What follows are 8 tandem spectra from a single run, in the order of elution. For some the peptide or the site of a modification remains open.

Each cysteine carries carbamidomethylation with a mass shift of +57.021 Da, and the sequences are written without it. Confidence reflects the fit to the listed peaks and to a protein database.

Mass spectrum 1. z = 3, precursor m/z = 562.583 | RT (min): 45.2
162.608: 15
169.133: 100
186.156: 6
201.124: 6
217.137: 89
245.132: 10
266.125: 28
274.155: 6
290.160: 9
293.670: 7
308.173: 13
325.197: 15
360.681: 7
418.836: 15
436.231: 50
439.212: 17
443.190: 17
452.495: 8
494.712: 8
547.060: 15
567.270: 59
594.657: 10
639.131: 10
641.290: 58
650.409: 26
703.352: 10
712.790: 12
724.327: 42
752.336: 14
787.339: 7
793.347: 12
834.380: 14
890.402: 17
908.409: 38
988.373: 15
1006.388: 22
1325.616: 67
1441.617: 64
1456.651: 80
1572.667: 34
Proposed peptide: IMGLHQPST[Phospho]PTHSAE (prob. 85%)
From protein: Dual specificity mitogen-activated protein kinase kinase 2 (LOC113039644, A0A6P6J1G5); Protein positions: 383-397; Order taken from the database: G3-Q6, P7-T9, P10-T11, H12-E15
What each peak is: a2 at 217.137; b2 at 245.132; a3 at 274.155; internal GLH at 308.173; internal GLHQ at 436.231; internal MGLH at 439.212; y4 at 443.190; y6 at 641.290; y13-NH3²⁺ at 712.790; y7-H3PO4 at 724.327; y9-H3PO4 at 908.409; y9-H2O at 988.373; y9 at 1006.388; y13 at 1441.617; y14 at 1572.667

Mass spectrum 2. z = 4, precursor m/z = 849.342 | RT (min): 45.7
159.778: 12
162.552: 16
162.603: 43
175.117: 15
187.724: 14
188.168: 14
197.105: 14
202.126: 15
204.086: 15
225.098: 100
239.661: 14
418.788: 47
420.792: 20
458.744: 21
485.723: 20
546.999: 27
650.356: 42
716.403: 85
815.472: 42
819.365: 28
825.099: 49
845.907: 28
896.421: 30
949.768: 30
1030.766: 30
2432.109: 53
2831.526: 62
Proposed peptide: SHTFTHMQECTYEDS[Phospho]EEEEEVTSPQKR (prob. 15%); alternatively SHT[Phospho]FTHMQECTYEDSEEEEEVTSPQKR (prob. 15%); alternatively SHTFTHMQECTY[Phospho]EDSEEEEEVTSPQKR (prob. 10%); alternatively SHTFT[Phospho]HMQECTYEDSEEEEEVTSPQKR (prob. 10%)
What each peak is for the first candidate: y1 at 175.117; a2 at 197.105; b2 at 225.098; y6 at 716.403; y7 at 815.472

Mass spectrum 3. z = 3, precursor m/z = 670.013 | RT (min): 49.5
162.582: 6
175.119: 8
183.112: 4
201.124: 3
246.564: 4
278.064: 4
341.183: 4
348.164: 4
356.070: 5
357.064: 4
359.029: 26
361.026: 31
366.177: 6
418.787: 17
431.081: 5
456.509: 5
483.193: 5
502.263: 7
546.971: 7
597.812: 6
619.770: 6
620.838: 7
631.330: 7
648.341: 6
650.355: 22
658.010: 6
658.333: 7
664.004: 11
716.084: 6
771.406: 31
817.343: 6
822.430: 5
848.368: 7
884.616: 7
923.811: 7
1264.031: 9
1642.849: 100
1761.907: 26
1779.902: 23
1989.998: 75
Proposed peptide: EVHTSLFPQPVRDTPER (prob. 90%)
From protein: Leucine-rich repeat-containing protein DDB_G0290503 (LOC113044981, A0A6P6JM75); Protein positions: 1181-1197; Order taken from the database: E1-V2, S5-F7, P8-D13, T14-E16
What each peak is: y1 at 175.119; a2 at 201.124; b3-H2O at 348.164; b3 at 366.177; y4 at 502.263; y10²⁺ at 597.812; parent-H2O³⁺ at 664.004; y13²⁺ at 771.406; y14 at 1642.849; y15-H2O at 1761.907; y15 at 1779.902

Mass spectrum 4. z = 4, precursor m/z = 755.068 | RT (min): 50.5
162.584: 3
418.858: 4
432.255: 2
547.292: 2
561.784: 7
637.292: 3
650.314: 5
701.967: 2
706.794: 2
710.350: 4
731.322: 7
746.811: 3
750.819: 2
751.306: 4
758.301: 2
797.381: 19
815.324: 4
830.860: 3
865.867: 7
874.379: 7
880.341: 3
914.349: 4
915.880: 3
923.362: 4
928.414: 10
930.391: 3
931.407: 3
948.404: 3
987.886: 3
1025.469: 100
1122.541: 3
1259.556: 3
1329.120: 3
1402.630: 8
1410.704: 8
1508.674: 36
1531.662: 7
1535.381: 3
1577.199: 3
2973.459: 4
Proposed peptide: KGGKPGSANYES[Phospho]DEEESFPMSYDEKR (prob. 85%); alternatively KGGKPGS[Phospho]ANYESDEEESFPMSYDEKR (prob. 5%)
From protein: Bromodomain-containing protein 3-like isoform X1 (LOC113079791, A0A6P6NHA2); Protein positions: 559-584; Order taken from the database: K1-E14, E24-R26
What each peak is for the first candidate: y3 at 432.255; y4 at 547.292; b13-H3PO4²⁺ at 637.292; y5 at 710.350; b14²⁺ at 750.819; y6 at 797.381; b15²⁺ at 815.324; b16-H3PO4²⁺ at 830.860; b17-H3PO4²⁺ at 874.379; b17-H2O²⁺ at 914.349; y15-H3PO4²⁺ at 915.880; b17²⁺ at 923.362; y7 at 928.414; b18-H2O²⁺ at 987.886; y8 at 1025.469; y10 at 1259.556; b14-H3PO4 at 1402.630; b15-H3PO4 at 1531.662

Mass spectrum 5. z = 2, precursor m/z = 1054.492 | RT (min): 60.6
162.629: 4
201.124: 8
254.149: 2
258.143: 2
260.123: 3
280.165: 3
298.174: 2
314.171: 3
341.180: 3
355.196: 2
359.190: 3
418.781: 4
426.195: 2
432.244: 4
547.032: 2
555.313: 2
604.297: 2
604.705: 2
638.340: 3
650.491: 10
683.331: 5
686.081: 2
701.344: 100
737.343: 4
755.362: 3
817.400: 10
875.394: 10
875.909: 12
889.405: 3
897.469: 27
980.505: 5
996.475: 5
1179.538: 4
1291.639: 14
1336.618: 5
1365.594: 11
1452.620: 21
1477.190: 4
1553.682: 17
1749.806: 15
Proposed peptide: VTASPVTSGETT[Phospho]PVPGDGVEK (prob. 95%); alternatively VTASPVTSGET[Phospho]TPVPGDGVEK (prob. 5%)
From protein: LOW QUALITY PROTEIN: A-kinase anchor protein 12b (akap12b, A0A6P6RMI2); Protein positions: 902-922; Order taken from the database: V1-T2, A3-S4, P5-V6, G9-E10, T11-T12, P13-V14, G16-D17, G18-K21
What each peak is for the first candidate: b2 at 201.124; b3-H2O at 254.149; y2-H2O at 258.143; internal TAS at 260.123; internal PVT-H2O at 280.165; internal PVT at 298.174; b4-H2O at 341.180; internal ASPV at 355.196; b4 at 359.190; internal PGDGV at 426.195; y4 at 432.244; b6 at 555.313; y6 at 604.297; b7-H2O at 638.340; y7-H2O at 683.331; y7 at 701.344; y17²⁺ at 875.394; y9 at 897.469; y10-H3PO4 at 980.505; y11 at 1179.538; y13 at 1365.594; y14 at 1452.620; y15 at 1553.682; y17 at 1749.806

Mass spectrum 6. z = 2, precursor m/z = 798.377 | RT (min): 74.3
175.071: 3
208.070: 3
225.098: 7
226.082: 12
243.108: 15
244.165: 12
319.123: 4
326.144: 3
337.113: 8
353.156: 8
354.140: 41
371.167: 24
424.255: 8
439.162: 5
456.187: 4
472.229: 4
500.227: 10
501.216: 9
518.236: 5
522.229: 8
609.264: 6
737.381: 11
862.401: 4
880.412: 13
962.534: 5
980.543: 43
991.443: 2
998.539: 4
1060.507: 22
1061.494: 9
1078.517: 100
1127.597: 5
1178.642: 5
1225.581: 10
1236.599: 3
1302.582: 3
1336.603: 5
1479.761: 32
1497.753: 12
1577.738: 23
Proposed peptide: QNQFPTGTLSPT[Phospho]PK (prob. 95%)
From protein: Gap junction protein (gja1b, A0A6P6RLY1); Protein positions: 244-257; Order taken from the database: Q1-N2, P5-T6, G7-L9, P11-T12, P13-K14
What each peak is: b2-H2O at 225.098; b2-NH3 at 226.082; b2 at 243.108; y2 at 244.165; b3-H2O at 353.156; b3-NH3 at 354.140; b3 at 371.167; y4-H3PO4 at 424.255; b4-H2O at 500.227; b4 at 518.236; y4 at 522.229; y5 at 609.264; y8-H2O at 862.401; y8 at 880.412; y10-H3PO4 at 980.543; y10-H2O at 1060.507; y10-NH3 at 1061.494; y10 at 1078.517; y11-H3PO4 at 1127.597; y11 at 1225.581; y12-NH3 at 1336.603

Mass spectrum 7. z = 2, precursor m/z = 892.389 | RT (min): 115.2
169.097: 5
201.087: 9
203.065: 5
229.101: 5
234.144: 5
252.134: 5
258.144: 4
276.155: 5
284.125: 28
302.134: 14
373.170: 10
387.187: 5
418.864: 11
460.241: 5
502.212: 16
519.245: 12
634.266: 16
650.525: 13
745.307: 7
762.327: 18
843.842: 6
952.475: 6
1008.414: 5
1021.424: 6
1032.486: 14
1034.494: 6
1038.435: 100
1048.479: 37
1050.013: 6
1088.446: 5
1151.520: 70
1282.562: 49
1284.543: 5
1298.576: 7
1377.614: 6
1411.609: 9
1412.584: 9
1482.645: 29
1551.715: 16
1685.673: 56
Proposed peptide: DSVAEMLFEQDNEEK (prob. 99%)
From protein: Actin-related protein 10 (actr10, A0A6P6N5W2); Protein positions: 264-278; Order taken from the database: D1-S2, F8-E9, N12-E13, E14-K15
What each peak is: internal AE at 201.087; b2 at 203.065; y2-H2O at 258.144; y2 at 276.155; b3-H2O at 284.125; b3 at 302.134; b4 at 373.170; y3-H2O at 387.187; b5 at 502.212; y4 at 519.245; y5 at 634.266; y6-NH3 at 745.307; y6 at 762.327; y8 at 1038.435; y9 at 1151.520; y10 at 1282.562; y11 at 1411.609; y12 at 1482.645

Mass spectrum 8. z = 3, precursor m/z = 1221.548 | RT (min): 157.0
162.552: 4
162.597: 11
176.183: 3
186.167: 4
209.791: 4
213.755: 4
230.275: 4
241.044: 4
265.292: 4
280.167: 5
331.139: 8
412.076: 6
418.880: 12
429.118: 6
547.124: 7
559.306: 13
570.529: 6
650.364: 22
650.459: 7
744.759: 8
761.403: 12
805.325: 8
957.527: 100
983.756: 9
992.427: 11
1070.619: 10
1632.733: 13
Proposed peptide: NFS[Phospho]PLATDIMSHTCGSLDESADYLPVTTPSVEK (prob. 55%)
What each peak is: b3-H3PO4 at 331.139; b3 at 429.118; y5 at 559.306; y7 at 761.403; y9 at 957.527; y10 at 1070.619

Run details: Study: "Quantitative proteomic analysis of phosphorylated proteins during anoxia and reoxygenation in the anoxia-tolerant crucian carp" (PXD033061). Species of origin: Carassius carassius. Conditions of this sample: material: brain; extract: phosphopeptides (TiO2 enrichment). Digestion: trypsin. The spectra were recorded on Q Exactive.